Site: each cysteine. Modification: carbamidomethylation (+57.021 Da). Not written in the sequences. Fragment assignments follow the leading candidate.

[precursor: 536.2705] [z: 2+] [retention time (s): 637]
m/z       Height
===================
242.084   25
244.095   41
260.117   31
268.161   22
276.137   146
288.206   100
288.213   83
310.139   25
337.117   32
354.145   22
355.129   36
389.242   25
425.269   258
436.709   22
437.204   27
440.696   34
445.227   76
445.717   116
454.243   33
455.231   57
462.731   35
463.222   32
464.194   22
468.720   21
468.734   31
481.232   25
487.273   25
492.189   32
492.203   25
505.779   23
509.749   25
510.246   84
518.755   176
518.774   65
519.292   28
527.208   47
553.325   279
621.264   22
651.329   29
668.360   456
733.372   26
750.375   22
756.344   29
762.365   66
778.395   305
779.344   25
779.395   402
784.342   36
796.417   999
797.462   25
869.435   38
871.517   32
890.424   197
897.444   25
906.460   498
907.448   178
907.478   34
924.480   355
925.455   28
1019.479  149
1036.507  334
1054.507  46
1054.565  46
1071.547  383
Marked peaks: 244.095 [internal QD], 276.137 [b(2)], 288.206 [y(2)], 425.269 [y(3)], 440.696 [b(7)-17(2+)], 462.731 [y(7)(2+)], 553.325 [y(4)], 651.329 [y(5)-17], 668.360 [y(5)], 778.395 [y(6)-18], 779.395 [y(6)-17], 784.342 [b(6)], 796.417 [y(6)], 869.435 [a(7)], 897.444 [b(7)], 906.460 [y(7)-18], 907.448 [y(7)-17], 924.480 [y(7)], 1071.547 [parent]
Call: FQQDQHLR
Estimated probability: 0.99
Mods: none; Elemental formula: C46H70N16O14; Calculated monoisotopic mass: 1070.5257 Da; Explained intensity: 66%; Backbone bonds with an ion: 7 of 7; From protein: 2S seed storage protein 4 (AT2S4, P15460); Organism: Arabidopsis thaliana

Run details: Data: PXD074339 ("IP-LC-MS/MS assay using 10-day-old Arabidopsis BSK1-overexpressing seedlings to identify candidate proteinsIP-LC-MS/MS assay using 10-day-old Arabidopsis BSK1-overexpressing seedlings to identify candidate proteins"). The sample comes from Arabidopsis thaliana. The sample: material: seedlings; time: 10 days; extract: anti-GFP immunoprecipitation. Digested with trypsin. Fragment spectra were generated by CID and measured on timsTOF Pro.